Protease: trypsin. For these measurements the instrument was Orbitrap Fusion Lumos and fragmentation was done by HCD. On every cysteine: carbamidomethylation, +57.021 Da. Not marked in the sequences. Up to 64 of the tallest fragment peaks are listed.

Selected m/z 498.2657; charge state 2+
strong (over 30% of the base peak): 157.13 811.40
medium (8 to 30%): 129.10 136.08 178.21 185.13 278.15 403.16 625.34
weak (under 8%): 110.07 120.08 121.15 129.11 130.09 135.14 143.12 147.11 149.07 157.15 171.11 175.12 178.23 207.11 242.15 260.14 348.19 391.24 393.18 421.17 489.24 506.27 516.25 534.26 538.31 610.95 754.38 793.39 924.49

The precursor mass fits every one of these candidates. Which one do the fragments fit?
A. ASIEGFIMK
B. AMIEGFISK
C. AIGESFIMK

AIGESFIMK (C).

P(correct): 99%
Annotated peaks:
mz,ion
120.08,Imm-F
129.10,y(1)-H2O
130.09,y(1)-NH3
143.12,internal IG-CO
147.11,y(1)
157.13,a(2)
171.11,internal IG
185.13,b(2)
242.15,b(3)
260.14,y(2)-H2O
278.15,y(2)
348.19,internal SFI
391.24,y(3)
421.17,internal GESF
538.31,y(4)
625.34,y(5)
754.38,y(6)
793.39,y(7)-H2O
811.40,y(7)
924.49,y(8)